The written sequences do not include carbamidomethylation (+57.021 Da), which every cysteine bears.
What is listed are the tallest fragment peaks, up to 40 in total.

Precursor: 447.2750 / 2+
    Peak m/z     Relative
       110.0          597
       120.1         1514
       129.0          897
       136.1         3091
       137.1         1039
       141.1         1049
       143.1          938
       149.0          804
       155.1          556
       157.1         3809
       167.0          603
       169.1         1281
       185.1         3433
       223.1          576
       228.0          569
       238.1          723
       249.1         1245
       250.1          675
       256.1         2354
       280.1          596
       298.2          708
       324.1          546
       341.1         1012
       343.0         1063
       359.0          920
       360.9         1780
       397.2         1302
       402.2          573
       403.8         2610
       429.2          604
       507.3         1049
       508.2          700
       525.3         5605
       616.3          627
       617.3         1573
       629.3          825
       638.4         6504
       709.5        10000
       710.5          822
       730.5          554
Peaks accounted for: a2 (157.1), y1 or b2 (185.1), a3 (228.0), b3-H2O (238.1), b3 (256.1), y2-H2O (280.1), y2 (298.2), y3 (397.2), y7++ (403.8), y4-H2O (507.3), y4 (525.3), y5 (638.4), y6 (709.5), y6 iso1 (710.5)
Match: SPALQVLR[Label:13C(6)15N(4)]
Estimated probability: 99%
Also possible: nothing close
Modified residues: a heavy SILAC label on R8
Formula: C33[13C]6H70N8[15N]4O11
Mass error: -1.7 ppm
Matched intensity: 61%
Backbone bonds with an ion: 6 of 7
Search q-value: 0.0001
Protein match: Small ribosomal subunit protein mS39 (PTCD3, Q96EY7)
Order not fixed by the main ion series: L7-R8

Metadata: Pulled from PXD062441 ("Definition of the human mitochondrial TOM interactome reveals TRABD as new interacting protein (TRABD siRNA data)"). The material is from Homo sapiens. Proteolysis was carried out with trypsin. The mass spectrometer used was Orbitrap Ascend, with HCD as the fragmentation method. Fragment m/z values are accurate only to about 0.5.